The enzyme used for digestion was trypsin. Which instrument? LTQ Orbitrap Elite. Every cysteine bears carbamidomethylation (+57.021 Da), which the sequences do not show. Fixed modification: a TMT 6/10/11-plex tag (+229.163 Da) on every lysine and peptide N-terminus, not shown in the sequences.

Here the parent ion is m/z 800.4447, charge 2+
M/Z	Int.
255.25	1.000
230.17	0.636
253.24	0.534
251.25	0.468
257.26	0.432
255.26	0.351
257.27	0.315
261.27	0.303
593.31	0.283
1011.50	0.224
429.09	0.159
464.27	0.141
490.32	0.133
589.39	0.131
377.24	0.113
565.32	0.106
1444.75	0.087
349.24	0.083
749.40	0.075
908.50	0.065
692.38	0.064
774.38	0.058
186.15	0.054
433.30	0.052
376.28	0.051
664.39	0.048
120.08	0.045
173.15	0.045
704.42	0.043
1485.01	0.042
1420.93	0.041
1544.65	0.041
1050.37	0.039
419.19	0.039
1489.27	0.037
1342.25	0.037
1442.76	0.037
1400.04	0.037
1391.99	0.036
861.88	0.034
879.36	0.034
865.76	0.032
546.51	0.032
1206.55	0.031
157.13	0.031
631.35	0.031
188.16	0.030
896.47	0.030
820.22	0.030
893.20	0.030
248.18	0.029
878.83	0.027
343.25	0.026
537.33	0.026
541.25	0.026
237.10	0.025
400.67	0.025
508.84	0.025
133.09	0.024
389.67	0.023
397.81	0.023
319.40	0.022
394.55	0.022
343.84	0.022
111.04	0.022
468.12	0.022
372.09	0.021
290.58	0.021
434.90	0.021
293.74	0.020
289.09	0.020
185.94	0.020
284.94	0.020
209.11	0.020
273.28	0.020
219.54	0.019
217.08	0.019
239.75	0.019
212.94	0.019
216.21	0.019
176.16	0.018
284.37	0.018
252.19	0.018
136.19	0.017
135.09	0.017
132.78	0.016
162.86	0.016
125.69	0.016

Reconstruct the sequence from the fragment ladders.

The precursor at m/z 800.4447 with charge 2+ has a neutral mass of 1598.875 Da.

y series (read from the C-terminus; start 19.018, water plus a proton):
y1 376.28: +357.26 = K(+229.16)
y2 433.30: +57.02 = G
y3 490.32: +57.02 = G
y4 589.39: +99.07 = V
y5 704.42: +115.03 = D
y7 908.50: +204.08 = a gap, perhaps F + G
Remaining mass between the last y ion and MH+: 691.38 = a gap, left open

b-ion ladder, read starting at the N-terminus, from a single proton (1.007):
b1 377.24: +376.23 = F with the terminal +229.16
b2 464.27: +87.03 = S
b3 593.31: +129.04 = E
b4 692.38: +99.07 = V
b5 749.40: +57.02 = G
b6 896.47: +147.07 = F
b7 1011.50: +115.03 = D

The spectrum is assigned to FSEVGFDVGGK, calculated mass 1598.871 Da.

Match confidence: very strong, 99%
Ions assigned: whole tag at 230.17, b3 at 593.31, b7 at 1011.50, b2 at 464.27, y3 at 490.32, y4 at 589.39, b1 at 377.24, a3 at 565.32, a1 at 349.24, b5 at 749.40, y7 at 908.50, b4 at 692.38, y2 at 433.30, y1 at 376.28, a4 at 664.39, immonium F at 120.08, y5 at 704.42, int(VGFD) at 419.19, b6 at 896.47